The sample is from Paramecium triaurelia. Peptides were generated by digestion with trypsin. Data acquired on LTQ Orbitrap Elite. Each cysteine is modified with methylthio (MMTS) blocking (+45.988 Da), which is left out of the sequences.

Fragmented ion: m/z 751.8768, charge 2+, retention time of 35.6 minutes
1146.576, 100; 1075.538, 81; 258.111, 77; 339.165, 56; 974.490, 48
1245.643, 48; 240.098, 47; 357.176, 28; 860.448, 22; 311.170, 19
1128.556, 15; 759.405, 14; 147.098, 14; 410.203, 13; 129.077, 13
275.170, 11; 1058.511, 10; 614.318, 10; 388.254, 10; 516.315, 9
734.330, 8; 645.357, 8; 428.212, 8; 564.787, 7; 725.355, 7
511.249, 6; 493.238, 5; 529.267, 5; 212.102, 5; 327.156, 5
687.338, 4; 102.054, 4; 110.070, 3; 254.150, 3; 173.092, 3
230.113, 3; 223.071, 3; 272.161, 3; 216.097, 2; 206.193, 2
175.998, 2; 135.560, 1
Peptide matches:
1) EQVATNTNEQIQK, 0.99
Chemical formula: C61H103N19O25 | Monoisotopic mass: 1501.7372 Da | Error: +1.2 ppm | Intensity explained: 88% | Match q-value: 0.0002 | Neutral mass: 1501.739 Da | Order not shown by the fragments: E1-Q2, Q12-K13
Fragment ions:
m/z 102.054: a1
m/z 173.092: internal AT
m/z 216.097: internal TN
m/z 230.113: a2
m/z 240.098: b2-H2O
m/z 254.150: internal VAT-H2O
m/z 258.111: b2
m/z 272.161: internal VAT
m/z 275.170: y2
m/z 339.165: b3-H2O
m/z 357.176: b3
m/z 388.254: y3
m/z 410.203: b4-H2O
m/z 428.212: b4
m/z 511.249: b5-H2O
m/z 516.315: y4
m/z 529.267: b5
m/z 564.787: y10-H2O++
m/z 614.318: y11-H2O++
m/z 645.357: y5
m/z 759.405: y6
m/z 860.448: y7
m/z 974.490: y8
m/z 1058.511: y9-NH3
m/z 1075.538: y9
m/z 1128.556: y10-H2O
m/z 1146.576: y10
m/z 1245.643: y11